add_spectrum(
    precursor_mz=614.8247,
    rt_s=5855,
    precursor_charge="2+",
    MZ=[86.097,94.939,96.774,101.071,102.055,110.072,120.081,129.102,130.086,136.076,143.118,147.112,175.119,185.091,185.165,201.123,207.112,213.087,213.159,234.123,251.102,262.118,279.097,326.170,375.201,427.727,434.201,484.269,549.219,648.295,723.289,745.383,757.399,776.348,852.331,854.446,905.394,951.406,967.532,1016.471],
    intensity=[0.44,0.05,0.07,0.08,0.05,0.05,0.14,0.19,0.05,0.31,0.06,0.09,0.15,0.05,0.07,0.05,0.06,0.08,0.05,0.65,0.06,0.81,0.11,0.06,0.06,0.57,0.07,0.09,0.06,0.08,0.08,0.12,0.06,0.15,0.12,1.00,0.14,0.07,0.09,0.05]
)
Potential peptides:
* [+57.0215]-GFIPGSHISTR (0.30)
Precursor neutral mass: 1227.635 Da
Identified fragments:
86.097  immonium L/I
110.072  immonium H
120.081  immonium F
175.119  y1
201.123  int IS
234.123  a2
262.118  b2
375.201  b3
427.727  y8²⁺
484.269  y9²⁺
757.399  y7
854.446  y8
967.532  y9

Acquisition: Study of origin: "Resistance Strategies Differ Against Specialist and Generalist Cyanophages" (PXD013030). Experimental condition: organism: Synechococcus; treatment: cyanophage infection. The protein sample was treated with trypsin for digestion. Instrument used: Q Exactive. Fragmentation used: HCD.